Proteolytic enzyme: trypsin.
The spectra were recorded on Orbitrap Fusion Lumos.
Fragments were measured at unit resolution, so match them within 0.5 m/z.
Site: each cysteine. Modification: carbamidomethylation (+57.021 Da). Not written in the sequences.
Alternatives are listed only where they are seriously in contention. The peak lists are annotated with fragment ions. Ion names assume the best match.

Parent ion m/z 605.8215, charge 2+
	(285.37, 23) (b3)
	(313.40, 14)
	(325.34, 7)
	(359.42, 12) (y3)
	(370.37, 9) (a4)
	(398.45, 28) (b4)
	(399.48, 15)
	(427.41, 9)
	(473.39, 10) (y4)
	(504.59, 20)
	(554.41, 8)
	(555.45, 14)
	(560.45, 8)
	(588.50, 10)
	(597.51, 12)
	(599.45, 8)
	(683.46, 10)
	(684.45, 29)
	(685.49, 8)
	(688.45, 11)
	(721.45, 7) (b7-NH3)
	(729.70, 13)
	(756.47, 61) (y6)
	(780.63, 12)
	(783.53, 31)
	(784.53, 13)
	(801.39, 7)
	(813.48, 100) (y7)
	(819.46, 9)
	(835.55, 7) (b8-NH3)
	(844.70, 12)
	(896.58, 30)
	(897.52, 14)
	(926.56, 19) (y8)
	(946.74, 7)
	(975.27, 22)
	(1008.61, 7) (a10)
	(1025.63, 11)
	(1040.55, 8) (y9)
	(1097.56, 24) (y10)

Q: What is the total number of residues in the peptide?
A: 11 residues long.

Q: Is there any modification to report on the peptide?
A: No, none to report.

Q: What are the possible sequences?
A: IGNLGPWNPSR
Conf.: very high
Other candidates: none close

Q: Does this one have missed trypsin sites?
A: None present.

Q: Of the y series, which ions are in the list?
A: y3, y4, y6, y7, y8, y9 and y10.

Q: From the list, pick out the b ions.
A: b3 and b4.

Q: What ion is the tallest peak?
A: m/z 813.48 is assigned as y7, that is, the last 7 residues (GPWNPSR), charge 1+.